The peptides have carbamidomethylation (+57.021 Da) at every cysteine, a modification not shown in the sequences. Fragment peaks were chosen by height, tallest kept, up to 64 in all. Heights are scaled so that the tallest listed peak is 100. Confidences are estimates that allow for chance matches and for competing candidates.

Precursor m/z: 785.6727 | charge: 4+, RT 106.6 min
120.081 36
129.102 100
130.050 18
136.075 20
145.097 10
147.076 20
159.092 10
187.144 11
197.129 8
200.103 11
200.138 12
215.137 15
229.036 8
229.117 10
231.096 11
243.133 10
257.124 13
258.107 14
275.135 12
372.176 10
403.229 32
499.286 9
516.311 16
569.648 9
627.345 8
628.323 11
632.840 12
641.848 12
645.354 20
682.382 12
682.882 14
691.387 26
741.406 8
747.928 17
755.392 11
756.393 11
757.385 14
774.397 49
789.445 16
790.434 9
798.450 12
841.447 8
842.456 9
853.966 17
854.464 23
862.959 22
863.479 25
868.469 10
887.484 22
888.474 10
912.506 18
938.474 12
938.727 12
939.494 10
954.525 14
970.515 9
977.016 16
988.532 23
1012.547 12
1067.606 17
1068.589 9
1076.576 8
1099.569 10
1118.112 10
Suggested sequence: KAPAKTEDLIQSVLTEVEAQTIEELKQQ (near certain, 99%)
Calculated mass: 3138.6660 Da
Error: -1.4 ppm
Bond coverage: 18 of 27
Protein: 1-phosphatidylinositol 4,5-bisphosphate phosphodiesterase beta-1 (PLCB1, Q9NQ66)
Protein positions: 889-916
Neutral mass: 3138.662 Da
Peak labels:
120.081 36 n/a
129.102 100 n/a
130.050 18 y1-NH3
136.075 20 n/a
145.097 10 n/a
147.076 20 y1
159.092 10 n/a
187.144 11 internal LT-CO
197.129 8 internal LT-H2O
200.103 11 internal AQ
200.138 12 b2
215.137 15 internal LT
229.036 8 n/a
229.117 10 internal DL
231.096 11 internal TE
243.133 10 internal IE
257.124 13 y2-H2O
258.107 14 y2-NH3
275.135 12 y2
372.176 10 internal IEE
403.229 32 y3
499.286 9 y4-NH3
516.311 16 y4
569.648 9 n/a
627.345 8 y5-H2O
628.323 11 y5-NH3
632.840 12 b12-H2O^2
641.848 12 b12^2
645.354 20 y5
682.382 12 b13-H2O^2
682.882 14 b13-NH3^2
691.387 26 b13^2
741.406 8 n/a
747.928 17 b14^2
755.392 11 n/a
756.393 11 y6-H2O
757.385 14 n/a
774.397 49 y6
789.445 16 n/a
790.434 9 n/a
798.450 12 b15^2
841.447 8 b8
842.456 9 b8 isotope
853.966 17 b16-H2O^2
854.464 23 b16-NH3^2
862.959 22 n/a
863.479 25 n/a
868.469 10 n/a
887.484 22 y7
888.474 10 n/a
912.506 18 b17^2
938.474 12 n/a
938.727 12 n/a
939.494 10 n/a
954.525 14 b9
970.515 9 y8-H2O
977.016 16 n/a
988.532 23 y8
1012.547 12 b19^2
1067.606 17 b10
1068.589 9 n/a
1076.576 8 b20^2
1099.569 10 y9-NH3
1118.112 10 n/a

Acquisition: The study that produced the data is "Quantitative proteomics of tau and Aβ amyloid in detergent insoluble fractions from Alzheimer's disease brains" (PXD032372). The biological source of the sample is Homo sapiens. Recorded for this sample: material: frontal cortex; clinical group: Alzheimer's disease. Protease for the digest: Lys-N. Acquired on Orbitrap Eclipse with HCD.